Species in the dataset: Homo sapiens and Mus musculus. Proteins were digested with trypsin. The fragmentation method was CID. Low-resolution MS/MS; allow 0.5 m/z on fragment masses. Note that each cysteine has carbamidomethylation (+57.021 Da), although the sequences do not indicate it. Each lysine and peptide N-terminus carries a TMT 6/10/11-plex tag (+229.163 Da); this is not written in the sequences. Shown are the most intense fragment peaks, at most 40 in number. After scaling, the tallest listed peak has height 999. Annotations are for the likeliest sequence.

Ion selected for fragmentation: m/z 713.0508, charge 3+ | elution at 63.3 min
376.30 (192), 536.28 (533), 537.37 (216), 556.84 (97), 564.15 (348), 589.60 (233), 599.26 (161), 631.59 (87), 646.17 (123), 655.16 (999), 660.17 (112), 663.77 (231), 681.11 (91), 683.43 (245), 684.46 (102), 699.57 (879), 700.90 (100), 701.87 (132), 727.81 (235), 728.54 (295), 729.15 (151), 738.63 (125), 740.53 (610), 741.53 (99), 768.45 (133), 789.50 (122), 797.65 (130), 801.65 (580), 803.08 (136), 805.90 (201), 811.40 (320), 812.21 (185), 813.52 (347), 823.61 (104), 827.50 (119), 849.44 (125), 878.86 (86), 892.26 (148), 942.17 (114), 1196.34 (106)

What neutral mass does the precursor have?
2136.131 Da, the result of (m/z minus 1.00728) times 3.

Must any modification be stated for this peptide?
No modifications to list.

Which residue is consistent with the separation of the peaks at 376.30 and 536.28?
The interval measures 159.98 and matches cysteine (C) with carbamidomethylation, residue mass 160.03.

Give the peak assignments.
| m/z | ion |
|---|---|
| 376.30 | y1 |
| 536.28 | y2 |
| 683.43 | y3 |
| 740.53 | y4 |
| 811.40 | y5 |
| 556.84 | y8(2+) |
| 813.52 | b6 |
| 564.15 | b9(2+) |
| 663.77 | b11(2+) |
| 699.57 | b12(2+) |
| 801.65 | b14(2+) |
| 655.16 | b11-H2O(2+) |
| 727.81 | b13(2+) or y11(2+) |
| 537.37 | y2 13C |
| 741.53 | y4 13C |
| 812.21 | y5 13C |

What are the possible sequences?
VLGGQEPDTSIAGFCK
How sure: firm

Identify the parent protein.
A-kinase anchor protein 13 (Akap13, E9Q394, Mus musculus), residues 595 to 610.

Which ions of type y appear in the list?
y1, y2, y3, y4, y5 and y8.

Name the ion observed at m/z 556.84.
m/z 556.84 corresponds to y8(2+), i.e. the last 8 residues (TSIAGFCK), charge 2+.

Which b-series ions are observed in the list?
b6, b9, b11, b12 and b14.